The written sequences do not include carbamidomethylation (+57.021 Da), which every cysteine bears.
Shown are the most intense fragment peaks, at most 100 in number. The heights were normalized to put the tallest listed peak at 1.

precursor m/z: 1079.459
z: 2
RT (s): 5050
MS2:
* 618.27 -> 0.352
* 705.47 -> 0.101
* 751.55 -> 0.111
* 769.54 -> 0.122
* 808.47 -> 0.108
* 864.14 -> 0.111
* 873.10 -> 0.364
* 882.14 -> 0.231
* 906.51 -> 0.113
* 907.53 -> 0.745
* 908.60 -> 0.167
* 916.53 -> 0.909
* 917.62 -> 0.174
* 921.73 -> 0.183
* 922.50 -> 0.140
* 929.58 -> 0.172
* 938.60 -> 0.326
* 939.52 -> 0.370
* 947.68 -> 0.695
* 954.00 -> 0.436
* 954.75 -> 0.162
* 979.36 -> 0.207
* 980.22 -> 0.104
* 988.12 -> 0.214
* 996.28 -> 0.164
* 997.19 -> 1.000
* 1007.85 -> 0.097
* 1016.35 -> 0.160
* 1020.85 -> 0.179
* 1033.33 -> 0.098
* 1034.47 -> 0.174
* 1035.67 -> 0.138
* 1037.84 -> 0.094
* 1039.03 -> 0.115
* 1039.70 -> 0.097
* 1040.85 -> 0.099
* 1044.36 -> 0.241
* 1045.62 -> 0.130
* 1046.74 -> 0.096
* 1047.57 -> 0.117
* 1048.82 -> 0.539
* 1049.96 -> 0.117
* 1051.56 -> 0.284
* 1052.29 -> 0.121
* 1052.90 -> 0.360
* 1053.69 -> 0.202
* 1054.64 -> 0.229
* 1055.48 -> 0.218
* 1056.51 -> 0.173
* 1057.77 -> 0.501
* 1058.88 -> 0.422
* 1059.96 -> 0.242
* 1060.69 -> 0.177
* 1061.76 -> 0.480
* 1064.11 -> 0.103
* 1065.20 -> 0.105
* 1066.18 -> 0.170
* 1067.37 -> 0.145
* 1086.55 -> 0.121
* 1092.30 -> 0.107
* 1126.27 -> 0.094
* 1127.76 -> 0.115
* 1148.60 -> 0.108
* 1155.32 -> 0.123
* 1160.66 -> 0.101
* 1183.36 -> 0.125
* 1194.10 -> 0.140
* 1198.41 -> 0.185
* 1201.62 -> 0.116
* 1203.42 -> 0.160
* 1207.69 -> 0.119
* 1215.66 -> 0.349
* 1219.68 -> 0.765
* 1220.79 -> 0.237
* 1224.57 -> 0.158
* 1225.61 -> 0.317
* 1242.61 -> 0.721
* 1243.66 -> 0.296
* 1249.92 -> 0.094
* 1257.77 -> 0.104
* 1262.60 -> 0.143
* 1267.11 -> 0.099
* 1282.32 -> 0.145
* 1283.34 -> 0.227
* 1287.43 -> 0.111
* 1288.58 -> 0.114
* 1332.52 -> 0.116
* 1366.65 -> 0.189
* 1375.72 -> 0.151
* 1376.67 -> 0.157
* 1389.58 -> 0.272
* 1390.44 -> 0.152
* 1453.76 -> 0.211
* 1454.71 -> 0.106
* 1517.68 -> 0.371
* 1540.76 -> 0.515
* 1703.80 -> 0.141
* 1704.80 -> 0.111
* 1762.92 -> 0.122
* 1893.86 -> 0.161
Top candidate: NNPEYSSFFGVM[Oxidation]GASSAMVF (high)
Modifications: oxidation on M12 | Bonds covered: 11 of 19 | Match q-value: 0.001 | Termini: one end was not made by the enzyme
Peak identities: 618.27 b5, 705.47 b6, 769.54 y8, 916.53 y9, 917.62 y9 13C, 939.52 b8, 1086.55 b9, 1201.62 y12-H2O, 1219.68 y12, 1220.79 y12 13C, 1224.57 b11-H2O, 1225.61 b11-NH3, 1242.61 b11, 1243.66 b11 13C, 1366.65 y13, 1389.58 b12, 1390.44 b12 13C, 1453.76 y14, 1454.71 y14 13C, 1517.68 b14, 1540.76 y15, 1703.80 y16, 1704.80 y16 13C, 1762.92 b17, 1893.86 b18

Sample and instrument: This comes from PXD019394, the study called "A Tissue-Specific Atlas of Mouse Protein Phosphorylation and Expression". The sample originates from Mus musculus. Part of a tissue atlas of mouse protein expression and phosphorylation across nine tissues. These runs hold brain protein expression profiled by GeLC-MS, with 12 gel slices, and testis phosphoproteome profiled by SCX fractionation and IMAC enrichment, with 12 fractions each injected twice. Experimental condition: run type: fraction series; material: brain; extract: whole proteome, in-gel tryptic digest; fraction: 12. For digestion, trypsin was used. MS2 spectra: CID, acquired on LTQ Orbitrap. Fragment masses are of low resolution, good to about 0.5 m/z.